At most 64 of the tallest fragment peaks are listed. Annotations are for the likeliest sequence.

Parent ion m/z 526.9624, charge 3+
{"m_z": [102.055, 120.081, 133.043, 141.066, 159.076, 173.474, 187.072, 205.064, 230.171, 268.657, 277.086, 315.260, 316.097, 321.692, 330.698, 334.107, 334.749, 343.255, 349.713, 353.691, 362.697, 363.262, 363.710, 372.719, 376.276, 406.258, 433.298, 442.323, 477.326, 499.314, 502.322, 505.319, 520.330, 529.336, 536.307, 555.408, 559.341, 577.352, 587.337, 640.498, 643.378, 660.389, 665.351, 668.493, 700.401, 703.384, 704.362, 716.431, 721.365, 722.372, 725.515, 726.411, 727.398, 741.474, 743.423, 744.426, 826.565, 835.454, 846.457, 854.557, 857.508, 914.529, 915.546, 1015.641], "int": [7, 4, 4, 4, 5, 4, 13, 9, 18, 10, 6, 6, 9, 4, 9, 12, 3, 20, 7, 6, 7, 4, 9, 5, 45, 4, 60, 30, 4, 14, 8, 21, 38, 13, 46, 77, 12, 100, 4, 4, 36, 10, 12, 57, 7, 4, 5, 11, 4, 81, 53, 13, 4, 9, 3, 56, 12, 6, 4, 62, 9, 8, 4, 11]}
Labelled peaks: E immonium (102.055), C(cam) immonium (133.043), whole tag (230.171), y2^2 (268.657), a1 (315.260), b1 (343.255), y1 (376.276), b2 (529.336), y2 (536.307), b3 (643.378), y3 (665.351), y4-18 (704.362), a4 (716.431), y4 (722.372), b4-18 (726.411), b4-17 (727.398), b4 (744.426), y5 (835.454), b5 (857.508), b6 (914.529)
Ranking:
* (tmt)-LWNTLGEC(cam)K(tmt): 99%
Modifications: a TMT 6/10/11-plex tag on the N-terminus, carbamidomethylation on C8 and a TMT 6/10/11-plex tag on K9
Chemical formula: C65[13C]8H117N15[15N]2O19S
Precursor error: +0.8 ppm
Intensity explained: 36%
Bonds covered: 8 of 8
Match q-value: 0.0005
Precursor neutral mass: 1577.865 Da
Order taken from the database: none
Looks chimeric with: (tmt)-LVLLGEM(ox)GSGK(tmt) (3+), giving y2 (433.298), b2 (442.323), y3 (520.330), b3 (555.408), y4 (577.352), b4 (668.493), b5 (725.515), b6 (854.557)

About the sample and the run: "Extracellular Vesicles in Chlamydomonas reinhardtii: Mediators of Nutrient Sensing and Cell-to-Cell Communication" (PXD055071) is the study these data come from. Sample: Chlamydomonas reinhardtii. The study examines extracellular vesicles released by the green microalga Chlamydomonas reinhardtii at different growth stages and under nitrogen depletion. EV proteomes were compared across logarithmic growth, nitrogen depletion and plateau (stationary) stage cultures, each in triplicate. The digesting enzyme was trypsin. The mass spectrometer used was Orbitrap Fusion, with HCD as the fragmentation method.